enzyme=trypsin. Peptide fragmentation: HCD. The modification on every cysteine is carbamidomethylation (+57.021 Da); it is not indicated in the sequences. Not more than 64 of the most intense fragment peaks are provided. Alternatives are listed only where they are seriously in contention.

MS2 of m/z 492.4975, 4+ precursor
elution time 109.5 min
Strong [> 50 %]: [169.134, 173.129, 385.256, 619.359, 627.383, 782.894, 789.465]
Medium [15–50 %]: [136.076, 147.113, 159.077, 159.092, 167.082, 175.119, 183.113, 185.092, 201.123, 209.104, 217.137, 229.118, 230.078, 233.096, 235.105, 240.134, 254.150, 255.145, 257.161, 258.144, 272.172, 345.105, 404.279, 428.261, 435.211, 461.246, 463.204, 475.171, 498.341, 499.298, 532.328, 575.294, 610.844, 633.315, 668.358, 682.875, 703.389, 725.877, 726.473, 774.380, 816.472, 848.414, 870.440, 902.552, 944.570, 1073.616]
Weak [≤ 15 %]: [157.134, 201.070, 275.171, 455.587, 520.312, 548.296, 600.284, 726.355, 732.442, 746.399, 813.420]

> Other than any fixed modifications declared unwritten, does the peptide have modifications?
No, none.

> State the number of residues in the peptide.
Length: 16 residues.

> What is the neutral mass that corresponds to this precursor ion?
M = (m/z − 1.00728) × 4 = 1965.961 Da.

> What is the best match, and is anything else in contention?
ASLMNDDFEKIKNWQK (confident, 99%)

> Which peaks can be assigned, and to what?
782.894	y12 2+
703.389	y5
575.294	y4
816.472	y6
848.414	y13 2+
258.144	y2-NH3
147.113	y1
774.380	y12-NH3 2+
159.092	immonium W
944.570	y7
159.077	b2
725.877	y11 2+
345.105	internal NDD
254.150	b3-H2O
668.358	y10 2+
610.844	y9 2+
1073.616	y8
257.161	y2-H2O
275.171	y2

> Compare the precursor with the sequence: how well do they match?
Theoretical m/z 492.4977; mass error -0.5 ppm.